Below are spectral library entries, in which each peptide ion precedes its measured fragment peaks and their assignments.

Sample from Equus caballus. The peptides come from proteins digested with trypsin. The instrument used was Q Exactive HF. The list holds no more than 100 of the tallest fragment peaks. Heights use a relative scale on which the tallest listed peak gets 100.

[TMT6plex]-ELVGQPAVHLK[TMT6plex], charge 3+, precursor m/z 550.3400
1. 110.072 : 100 <imm. H>
2. 112.076 : 2
3. 112.087 : 2
4. 116.071 : 1
5. 120.081 : 12
6. 133.054 : 2
7. 134.063 : 1
8. 136.076 : 3
9. 138.066 : 2
10. 141.102 : 4 <int PA-28>
11. 158.092 : 2 <int GQ-28>
12. 166.061 : 3
13. 167.093 : 2
14. 169.097 : 7 <int PA>
15. 173.149 : 2
16. 175.119 : 7
17. 175.156 : 1
18. 176.159 : 2
19. 183.149 : 2
20. 186.087 : 5 <int GQ>
21. 186.153 : 2
22. 188.159 : 3
23. 195.087 : 1
24. 209.140 : 3 <int VH-28>
25. 213.000 : 5
26. 223.155 : 7 <int HL-28>
27. 229.167 : 2
28. 230.170 : 42 <tag ion>
29. 237.134 : 5 <int VH>
30. 247.177 : 1
31. 248.180 : 40
32. 251.150 : 7 <int HL>
33. 268.165 : 1 <int PAV>
34. 286.186 : 2
35. 301.244 : 2
36. 302.987 : 2
37. 308.171 : 2 <int AVH>
38. 313.712 : 14 <y3(2+)>
39. 314.697 : 2
40. 315.259 : 4
41. 323.209 : 2
42. 329.238 : 2
43. 330.270 : 1
44. 331.218 : 2 <a1>
45. 343.254 : 7
46. 359.212 : 10 <b1>
47. 365.238 : 3
48. 367.229 : 3
49. 376.275 : 42 <y1>
50. 386.260 : 2
51. 391.173 : 1
52. 427.252 : 2
53. 433.296 : 2
54. 444.301 : 3 <a2>
55. 447.292 : 2 <y6(2+)>
56. 471.290 : 5
57. 472.296 : 22 <b2>
58. 474.296 : 5
59. 480.312 : 1
60. 489.359 : 37 <y2>
61. 529.307 : 2
62. 536.311 : 1
63. 542.806 : 2
64. 543.370 : 3 <a3>
65. 571.365 : 25 <b3>
66. 587.378 : 3
67. 615.366 : 2
68. 626.418 : 19 <y3>
69. 628.386 : 16 <b4>
70. 631.398 : 3
71. 636.417 : 1
72. 643.368 : 2
73. 645.412 : 7
74. 659.852 : 2
75. 676.322 : 4
76. 678.906 : 2
77. 692.902 : 2
78. 697.843 : 3
79. 700.374 : 2
80. 711.841 : 6
81. 725.485 : 5 <y4>
82. 728.450 : 8 <a5>
83. 756.444 : 38 <b5>
84. 761.431 : 2
85. 766.374 : 2
86. 780.373 : 2
87. 796.526 : 2 <y5>
88. 831.448 : 1
89. 853.500 : 1 <b6>
90. 893.576 : 3 <y6>
91. 896.542 : 2 <a7>
92. 907.509 : 1 <b7-17>
93. 924.533 : 7 <b7>
94. 941.542 : 1
95. 942.537 : 3
96. 943.536 : 3
97. 945.547 : 3
98. 995.609 : 2 <a8>
99. 1002.513 : 1
100. 1023.602 : 3 <b8>
Conf.: confident

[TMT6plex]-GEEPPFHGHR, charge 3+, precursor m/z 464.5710
1. 110.071 : 100 <imm. H>
2. 112.076 : 3
3. 112.087 : 3 <imm. R-17>
4. 115.087 : 1
5. 116.071 : 5
6. 120.081 : 2 <imm. F>
7. 138.066 : 2
8. 146.081 : 2
9. 156.076 : 1
10. 158.092 : 5 <y1-17>
11. 166.061 : 2
12. 167.055 : 2
13. 167.092 : 2 <int HG-28>
14. 173.149 : 2
15. 175.107 : 2
16. 175.119 : 24 <y1>
17. 179.092 : 2
18. 188.160 : 1
19. 195.087 : 10 <int HG>
20. 209.139 : 2
21. 212.114 : 1
22. 213.461 : 2
23. 213.469 : 4
24. 217.133 : 2
25. 223.063 : 1
26. 230.170 : 18 <tag ion>
27. 237.134 : 2
28. 248.180 : 32
29. 252.145 : 3
30. 253.632 : 10 <y4(2+)>
31. 255.144 : 1
32. 272.171 : 1
33. 273.142 : 1
34. 273.175 : 2
35. 274.130 : 2
36. 275.124 : 2
37. 285.109 : 2
38. 285.134 : 1 <int FH>
39. 287.192 : 3 <b1>
40. 295.151 : 3 <y2-17>
41. 302.991 : 2
42. 306.705 : 3
43. 312.177 : 3 <y2>
44. 314.135 : 2
45. 334.162 : 2
46. 339.234 : 3
47. 345.196 : 2
48. 349.172 : 1
49. 352.172 : 5 <y3-17>
50. 359.027 : 1
51. 360.028 : 2
52. 361.025 : 8
53. 365.238 : 1
54. 367.229 : 5
55. 369.199 : 17 <y3>
56. 370.150 : 2
57. 374.682 : 1
58. 375.693 : 3 <y6(2+)>
59. 376.275 : 12
60. 386.259 : 1
61. 388.238 : 7 <a2>
62. 398.201 : 1
63. 409.720 : 5
64. 415.231 : 1
65. 416.234 : 26 <b2>
66. 417.718 : 9
67. 423.718 : 4
68. 436.275 : 2
69. 442.248 : 1
70. 446.226 : 2
71. 446.257 : 1
72. 446.280 : 24
73. 455.717 : 1
74. 459.275 : 2
75. 471.221 : 1 <int EPPF>
76. 475.343 : 7
77. 489.231 : 4 <y4-17>
78. 506.258 : 21 <y4>
79. 516.279 : 1
80. 517.281 : 21 <a3>
81. 527.265 : 4 <b3-18>
82. 530.258 : 2
83. 539.339 : 2
84. 544.273 : 2
85. 545.276 : 73 <b3>
86. 556.776 : 2
87. 576.266 : 1 <int PFHGH>
88. 598.332 : 2
89. 598.784 : 1
90. 612.403 : 1
91. 617.343 : 1
92. 636.299 : 1 <y5-17>
93. 642.328 : 11 <b4>
94. 653.326 : 13 <y5>
95. 690.347 : 1
96. 733.355 : 2 <y6-17>
97. 750.379 : 16 <y6>
98. 847.431 : 3 <y7>
99. 858.454 : 6 <a6>
100. 886.451 : 4 <b6>
Conf.: confident

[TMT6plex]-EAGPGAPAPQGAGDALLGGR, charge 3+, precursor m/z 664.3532
1. 110.072 : 7
2. 112.087 : 3 <imm. R-17>
3. 115.087 : 20
4. 120.081 : 2
5. 136.076 : 2
6. 141.102 : 12 <int AP-28>
7. 158.092 : 4 <y1-17>
8. 169.097 : 8 <int AP>
9. 175.119 : 13 <y1>
10. 186.087 : 3 <int QG>
11. 188.159 : 2
12. 198.124 : 12 <int PQ-28>
13. 200.139 : 5
14. 226.118 : 31 <int PQ>
15. 230.170 : 24 <tag ion>
16. 232.140 : 2 <y2>
17. 240.097 : 2
18. 244.093 : 3 <int AGD>
19. 248.181 : 5
20. 265.048 : 3
21. 272.135 : 4 <y3-17>
22. 283.140 : 15 <int PQG>
23. 289.161 : 11 <y3>
24. 290.145 : 2
25. 292.666 : 4
26. 309.155 : 3
27. 321.176 : 8
28. 325.085 : 2
29. 326.182 : 3
30. 329.238 : 3
31. 331.218 : 5 <a1>
32. 354.177 : 7 <int APQG>
33. 356.694 : 3
34. 357.176 : 2 <int GDAL>
35. 358.229 : 2
36. 359.212 : 15 <b1>
37. 362.240 : 3
38. 372.151 : 2
39. 376.275 : 9
40. 385.219 : 4 <y4-17>
41. 402.245 : 10 <y4>
42. 405.221 : 2
43. 412.145 : 4
44. 430.250 : 13 <b2>
45. 433.297 : 3
46. 445.216 : 2
47. 459.276 : 2 <a3>
48. 469.259 : 2 <b3-18>
49. 471.312 : 2
50. 483.183 : 5
51. 485.235 : 2
52. 487.271 : 28 <b3>
53. 492.302 : 3
54. 498.764 : 8 <y11-18(2+)>
55. 509.199 : 2
56. 512.762 : 2
57. 515.267 : 2
58. 515.330 : 9 <y5>
59. 526.225 : 3 <int PQGAGD>
60. 538.777 : 2
61. 545.256 : 2
62. 547.784 : 5 <y12-17(2+)>
63. 549.364 : 2
64. 556.295 : 11 <y12(2+)>
65. 562.318 : 2
66. 564.779 : 2
67. 565.792 : 3
68. 579.789 : 7
69. 584.324 : 2 <b4>
70. 584.397 : 2
71. 586.331 : 2
72. 586.367 : 37 <y6>
73. 613.351 : 5 <a5>
74. 622.332 : 14
75. 633.376 : 2
76. 640.344 : 2 <y14(2+)>
77. 641.345 : 56 <b5>
78. 643.665 : 4
79. 647.306 : 2
80. 683.384 : 2 <y7-18>
81. 684.388 : 35 <a6>
82. 701.393 : 6 <y7>
83. 711.383 : 3
84. 712.382 : 100 <b6>
85. 752.373 : 3
86. 758.416 : 19 <y8>
87. 809.434 : 7 <b7>
88. 829.452 : 10 <y9>
89. 852.477 : 13 <a8>
90. 854.430 : 3
91. 855.437 : 3
92. 880.473 : 26 <b8>
93. 886.474 : 57 <y10>
94. 917.491 : 2
95. 996.522 : 3 <y11-18>
96. 997.507 : 12 <y11-17>
97. 1014.532 : 12 <y11>
98. 1076.547 : 2
99. 1111.585 : 33 <y12>
100. 1182.621 : 3 <y13>
Conf.: confident

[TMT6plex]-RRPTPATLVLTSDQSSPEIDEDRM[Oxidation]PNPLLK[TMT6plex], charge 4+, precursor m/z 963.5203
1. 212.102 : 2
2. 227.098 : 2
3. 230.170 : 10 <tag ion>
4. 376.275 : 17 <y1>
5. 489.360 : 9 <y2>
6. 496.795 : 3 <b7-17(2+)>
7. 500.350 : 2
8. 505.309 : 3 <b7(2+)>
9. 542.363 : 3
10. 547.853 : 6
11. 553.337 : 7 <b8-17(2+)>
12. 561.851 : 7 <b8(2+)>
13. 575.369 : 11 <y8-64(2+)>
14. 585.339 : 3
15. 597.387 : 8
16. 602.433 : 2
17. 602.871 : 8 <b9-17(2+)>
18. 603.381 : 5
19. 607.365 : 4 <y8(2+)>
20. 611.385 : 12 <b9(2+)>
21. 632.883 : 5 <y9-64(2+)>
22. 641.881 : 3
23. 653.929 : 3
24. 659.414 : 5 <b10-17(2+)>
25. 664.882 : 2 <y9(2+)>
26. 667.927 : 8 <b10(2+)>
27. 696.437 : 3
28. 697.410 : 11
29. 698.424 : 3
30. 699.488 : 15
31. 709.445 : 3 <b11-18(2+)>
32. 709.943 : 4 <b11-17(2+)>
33. 718.450 : 3 <b11(2+)>
34. 729.404 : 4 <y10(2+)>
35. 753.472 : 2
36. 770.479 : 2
37. 770.977 : 2
38. 797.469 : 3
39. 810.968 : 6 <b13-17(2+)>
40. 819.480 : 33 <b13(2+)>
41. 867.619 : 3
42. 873.473 : 3
43. 883.511 : 3 <b14(2+)>
44. 908.596 : 6
45. 909.555 : 3
46. 910.591 : 8 <y6>
47. 911.608 : 4
48. 918.021 : 3 <b15-18(2+)>
49. 918.550 : 3
50. 922.823 : 2
51. 924.506 : 11 <y14-64(2+)>
52. 927.006 : 3
53. 929.930 : 3
54. 932.131 : 4
55. 932.415 : 5
56. 932.860 : 5
57. 936.490 : 6
58. 936.768 : 10
59. 937.018 : 10
60. 937.559 : 4
61. 938.960 : 3
62. 939.267 : 2
63. 940.593 : 2
64. 943.021 : 4
65. 943.415 : 20
66. 943.863 : 17
67. 947.519 : 52 <precursor-64(4+)>
68. 947.774 : 92 <precursor-64(4+) iso1>
69. 948.025 : 100 <precursor-64(4+) iso2>
70. 948.547 : 24
71. 952.682 : 4
72. 956.502 : 4 <y14(2+)>
73. 957.021 : 4
74. 959.022 : 2 <precursor-18(4+)>
75. 959.413 : 11
76. 959.887 : 10
77. 960.341 : 5
78. 961.530 : 2 <b16-18(2+)>
79. 968.022 : 5
80. 970.539 : 3 <b16(2+)>
81. 993.622 : 3 <y7-64>
82. 1011.538 : 5
83. 1067.057 : 6
84. 1075.568 : 8 <y17-64(2+)>
85. 1083.590 : 3 <b18(2+)>
86. 1107.566 : 2 <y17(2+)>
87. 1133.080 : 3
88. 1176.616 : 5
89. 1177.096 : 5
90. 1197.645 : 9 <b20(2+)>
91. 1204.889 : 3
92. 1205.315 : 2
93. 1205.675 : 3
94. 1205.994 : 2
95. 1210.656 : 4
96. 1227.119 : 6
97. 1228.101 : 4
98. 1262.666 : 2
99. 1283.664 : 4
100. 1319.680 : 5 <b22(2+)>
Conf.: confident